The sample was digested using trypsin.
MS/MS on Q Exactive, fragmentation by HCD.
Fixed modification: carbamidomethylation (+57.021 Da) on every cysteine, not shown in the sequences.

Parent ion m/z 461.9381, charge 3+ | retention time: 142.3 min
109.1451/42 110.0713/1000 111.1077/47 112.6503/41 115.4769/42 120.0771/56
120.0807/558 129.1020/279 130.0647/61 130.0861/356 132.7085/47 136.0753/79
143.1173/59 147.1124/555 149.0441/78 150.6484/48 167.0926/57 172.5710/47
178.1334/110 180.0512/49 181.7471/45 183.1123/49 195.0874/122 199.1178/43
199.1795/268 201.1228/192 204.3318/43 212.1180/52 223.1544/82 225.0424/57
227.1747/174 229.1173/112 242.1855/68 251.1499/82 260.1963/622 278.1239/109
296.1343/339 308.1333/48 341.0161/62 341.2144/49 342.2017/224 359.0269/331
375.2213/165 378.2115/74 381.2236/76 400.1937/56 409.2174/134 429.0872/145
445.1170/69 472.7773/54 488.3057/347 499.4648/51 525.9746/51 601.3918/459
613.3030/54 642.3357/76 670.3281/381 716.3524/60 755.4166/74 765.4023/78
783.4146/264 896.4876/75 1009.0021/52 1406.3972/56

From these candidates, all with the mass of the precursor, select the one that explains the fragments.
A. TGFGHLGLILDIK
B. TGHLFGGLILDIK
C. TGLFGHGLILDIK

It's B: TGHLFGGLILDIK. b and y ions with a match: 9 for A, 11 for B and 9 for C.

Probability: 99%
Assigned peaks:
  110.0713 Imm-H
  120.0807 Imm-F
  129.1020 y1-H2O
  130.0861 y1-NH3
  147.1124 y1
  167.0926 internal GH-CO
  195.0874 internal GH
  199.1795 internal LI-CO
  201.1228 internal LD-CO
  223.1544 internal HL-CO
  227.1747 internal LI
  229.1173 internal LD
  242.1855 y2-H2O
  251.1499 internal HL
  260.1963 y2
  278.1239 b3-H2O
  296.1343 b3
  341.2144 internal GGLI
  342.2017 internal ILD
  375.2213 y3
  381.2236 a4
  409.2174 b4
  488.3057 y4
  601.3918 y5
  613.3030 b6
  642.3357 a7
  670.3281 b7
  755.4166 a8
  765.4023 b8-H2O
  783.4146 b8
  896.4876 b9